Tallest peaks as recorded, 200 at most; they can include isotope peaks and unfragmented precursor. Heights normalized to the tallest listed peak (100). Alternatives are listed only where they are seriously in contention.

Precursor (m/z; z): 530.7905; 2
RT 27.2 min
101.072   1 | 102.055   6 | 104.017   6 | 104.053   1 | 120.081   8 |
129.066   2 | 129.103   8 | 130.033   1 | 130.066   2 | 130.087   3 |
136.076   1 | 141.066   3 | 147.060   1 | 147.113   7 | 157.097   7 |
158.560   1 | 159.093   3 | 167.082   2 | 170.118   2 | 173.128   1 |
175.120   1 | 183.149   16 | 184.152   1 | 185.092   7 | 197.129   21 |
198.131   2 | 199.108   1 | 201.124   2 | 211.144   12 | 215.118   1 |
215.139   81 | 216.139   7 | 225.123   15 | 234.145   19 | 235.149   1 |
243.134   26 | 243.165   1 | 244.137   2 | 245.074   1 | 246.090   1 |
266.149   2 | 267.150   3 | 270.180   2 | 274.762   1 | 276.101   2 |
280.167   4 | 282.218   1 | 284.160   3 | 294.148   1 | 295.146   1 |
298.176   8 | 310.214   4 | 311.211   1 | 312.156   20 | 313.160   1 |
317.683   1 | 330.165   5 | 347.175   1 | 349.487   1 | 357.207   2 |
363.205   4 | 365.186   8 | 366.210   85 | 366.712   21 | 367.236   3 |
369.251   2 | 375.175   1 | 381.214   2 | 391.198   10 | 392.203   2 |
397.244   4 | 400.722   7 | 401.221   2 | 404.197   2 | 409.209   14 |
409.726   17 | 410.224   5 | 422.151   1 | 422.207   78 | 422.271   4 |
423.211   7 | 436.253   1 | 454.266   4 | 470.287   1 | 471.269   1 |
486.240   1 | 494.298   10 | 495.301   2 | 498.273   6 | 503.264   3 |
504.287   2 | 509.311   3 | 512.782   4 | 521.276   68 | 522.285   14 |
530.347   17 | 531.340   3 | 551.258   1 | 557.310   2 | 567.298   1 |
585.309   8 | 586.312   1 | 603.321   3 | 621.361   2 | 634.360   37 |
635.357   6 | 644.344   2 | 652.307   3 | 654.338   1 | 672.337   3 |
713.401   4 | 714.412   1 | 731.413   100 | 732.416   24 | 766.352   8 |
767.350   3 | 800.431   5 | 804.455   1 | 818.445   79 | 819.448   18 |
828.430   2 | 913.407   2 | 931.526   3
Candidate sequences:
- ELSPLVGMSK (confidence 99%)
Error: +2.8 ppm | Explained intensity: 81% | Backbone bonds with an ion: 9 of 9 | Source protein: Small ribosomal subunit protein uS3 (rpsC, F0REZ8) | Location: 211-220 | Protein's organism: Cellulophaga lytica
Fragment assignments: 102.055 [a1]; 104.053 [immonium M]; 129.103 [y1-H2O]; 130.087 [y1-NH3]; 147.113 [y1]; 157.097 [VG internal]; 167.082 [SP-H2O internal]; 173.128 [LS-CO internal]; 183.149 [PL-CO internal]; 184.152 [PL-CO internal iso1]; 185.092 [SP internal]; 201.124 [LS internal]; 211.144 [PL internal]; 215.139 [a2]; 225.123 [b2-H2O]; 234.145 [y2]; 235.149 [y2 iso1]; 243.134 [b2]; 244.137 [b2 iso1]; 270.180 [LVG internal]; 276.101 [GMS internal]; 280.167 [LSP-H2O internal]; 298.176 [LSP internal]; 310.214 [PLV internal]; 312.156 [b3-H2O]; 313.160 [b3-H2O iso1]; 317.683 [y6²⁺]; 330.165 [b3]; 347.175 [y3-H2O]; 357.207 [y7-H2O²⁺]; 365.186 [y3]; 366.210 [y7²⁺]; 366.712 [y7²⁺ iso1]; 367.236 [PLVG internal]; 397.244 [SPLV internal]; 400.722 [y8-H2O²⁺]; 401.221 [LVGM internal]; 404.197 [y4-H2O]; 409.209 [b4-H2O]; 409.726 [y8²⁺]; 410.224 [y8²⁺ iso1]; 422.207 [y4]; 423.211 [y4 iso1]; 498.273 [PLVGM internal]; 503.264 [y5-H2O]; 521.276 [y5]; 585.309 [PLVGMS internal]; 586.312 [PLVGMS internal iso1]; 621.361 [b6-H2O]; 634.360 [y6]; 713.401 [y7-H2O]; 731.413 [y7]; 732.416 [y7 iso1]; 800.431 [y8-H2O]; 818.445 [y8]; 819.448 [y8 iso1]; 931.526 [y9]

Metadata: The study's record names Cellulophaga lytica and Pseudosulfitobacter pseudonitzschiae. Sample details: material: cells from agar colonies; medium: RMAR agar (1.2% agar). The protease here was trypsin. Spectra were acquired by HCD fragmentation; the instrument was Orbitrap Exploris 480.